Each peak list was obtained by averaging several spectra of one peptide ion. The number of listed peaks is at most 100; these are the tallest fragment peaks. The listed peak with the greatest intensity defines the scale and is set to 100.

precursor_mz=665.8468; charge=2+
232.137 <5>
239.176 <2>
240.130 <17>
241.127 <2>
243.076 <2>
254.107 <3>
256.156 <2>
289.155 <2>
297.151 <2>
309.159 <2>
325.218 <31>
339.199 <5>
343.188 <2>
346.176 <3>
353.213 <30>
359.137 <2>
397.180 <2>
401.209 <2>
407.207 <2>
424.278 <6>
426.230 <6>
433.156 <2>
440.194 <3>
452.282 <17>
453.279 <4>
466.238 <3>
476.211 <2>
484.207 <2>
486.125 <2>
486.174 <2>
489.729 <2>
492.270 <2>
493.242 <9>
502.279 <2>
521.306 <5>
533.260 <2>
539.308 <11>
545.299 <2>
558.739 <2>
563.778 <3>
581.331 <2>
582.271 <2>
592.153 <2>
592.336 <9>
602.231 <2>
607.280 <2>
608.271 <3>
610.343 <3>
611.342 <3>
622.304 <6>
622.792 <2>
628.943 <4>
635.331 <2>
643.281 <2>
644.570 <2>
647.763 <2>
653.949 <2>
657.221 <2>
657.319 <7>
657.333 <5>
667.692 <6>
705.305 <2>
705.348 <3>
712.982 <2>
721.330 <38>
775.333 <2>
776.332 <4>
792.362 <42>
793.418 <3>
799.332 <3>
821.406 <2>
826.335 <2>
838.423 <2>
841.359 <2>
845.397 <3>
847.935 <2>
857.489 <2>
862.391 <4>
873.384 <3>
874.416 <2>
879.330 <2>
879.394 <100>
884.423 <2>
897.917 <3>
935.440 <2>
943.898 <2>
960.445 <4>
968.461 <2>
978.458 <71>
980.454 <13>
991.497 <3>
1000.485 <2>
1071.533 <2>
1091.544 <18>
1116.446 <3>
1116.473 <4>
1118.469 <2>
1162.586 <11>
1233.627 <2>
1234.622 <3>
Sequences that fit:
1) PAAIVSAGGNFGGGR, probability 0.99
Modifications: none; Formula: C57H91N19O18; Monoisotopic mass: 1329.6789 Da; Share of listed intensity explained: 71%
Interpreted peaks: 879.394: y10 | 978.458: y11 | 792.362: y9 | 721.330: y8 | 325.218: a4 | 353.213: b4 | 1091.544: y12 | 452.282: b5 | 240.130: b3 | 539.308: b6 | 1162.586: y13 | 592.336: b7-H2O | 493.242: y5 | 424.278: a5 | 657.333: parent-NH3++ | 232.137: y2 | 521.306: b6-H2O | 960.445: y11-H2O | 453.279: b5 M+1 | 346.176: y4 | 440.194: y10++ | 610.343: b7 | 1234.622: y14 M+1 | 838.423: b10 | 968.461: b11-NH3 | 489.729: y11++ | 256.156: internal AAI | 289.155: y3 | 821.406: b10-NH3 | 607.280: y6 | 476.211: y5-NH3 | 775.333: y9-NH3 | 1233.627: y14

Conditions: Taxon: Zea mays. How were the ions fragmented? By CID.